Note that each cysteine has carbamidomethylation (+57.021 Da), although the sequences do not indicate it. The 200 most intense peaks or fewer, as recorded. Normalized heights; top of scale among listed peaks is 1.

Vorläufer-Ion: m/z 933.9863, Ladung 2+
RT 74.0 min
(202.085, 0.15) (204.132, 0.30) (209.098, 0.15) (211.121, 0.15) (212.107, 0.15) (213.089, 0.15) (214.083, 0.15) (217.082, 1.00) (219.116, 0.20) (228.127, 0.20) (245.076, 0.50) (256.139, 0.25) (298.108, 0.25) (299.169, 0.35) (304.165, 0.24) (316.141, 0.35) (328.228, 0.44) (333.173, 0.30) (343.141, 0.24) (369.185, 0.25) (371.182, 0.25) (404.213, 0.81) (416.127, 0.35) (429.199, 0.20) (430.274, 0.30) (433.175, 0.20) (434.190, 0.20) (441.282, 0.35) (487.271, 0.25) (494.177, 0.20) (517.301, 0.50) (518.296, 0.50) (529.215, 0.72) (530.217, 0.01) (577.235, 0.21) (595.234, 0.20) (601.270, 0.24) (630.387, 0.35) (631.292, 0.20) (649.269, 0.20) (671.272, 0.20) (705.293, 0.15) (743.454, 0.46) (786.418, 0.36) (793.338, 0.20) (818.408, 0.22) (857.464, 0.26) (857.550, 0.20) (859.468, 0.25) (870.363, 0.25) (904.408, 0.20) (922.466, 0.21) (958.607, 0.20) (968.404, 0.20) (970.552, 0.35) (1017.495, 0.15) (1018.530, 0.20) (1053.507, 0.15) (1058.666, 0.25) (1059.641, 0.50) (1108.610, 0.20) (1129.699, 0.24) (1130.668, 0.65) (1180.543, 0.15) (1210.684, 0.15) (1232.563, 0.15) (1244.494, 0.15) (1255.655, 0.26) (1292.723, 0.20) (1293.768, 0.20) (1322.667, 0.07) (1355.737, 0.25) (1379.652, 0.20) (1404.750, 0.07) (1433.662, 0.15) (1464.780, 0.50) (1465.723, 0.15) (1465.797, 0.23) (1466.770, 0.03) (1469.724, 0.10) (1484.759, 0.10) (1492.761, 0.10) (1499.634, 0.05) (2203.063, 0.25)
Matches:
- SEVSGDYATTLLILAEGK, 0.99
Elemental formula: C82H135N19O30; Monoisotopic mass: 1865.9622 Da; Mass error: -2.2 ppm; Matched intensity: 23%; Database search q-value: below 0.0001; Order not fixed by the main ion series: S1-E2, V3-S4, G5-D6, T9-L11, G17-K18
Explained peaks:
b(2): 217.082
y(4): 404.213
y(5): 517.301
y(14): 1464.780
y(7): 743.454
y(6): 630.387
y(3): 333.173
y(2): 204.132
y(10): 1058.666
y(11): 1129.699
y(12): 1292.723

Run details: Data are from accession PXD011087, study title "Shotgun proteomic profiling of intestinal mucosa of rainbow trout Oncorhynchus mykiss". Species sampled: Oncorhynchus mykiss. Proteins were subjected to digestion with trypsin. The experiment used TripleTOF 5600 as its mass spectrometer.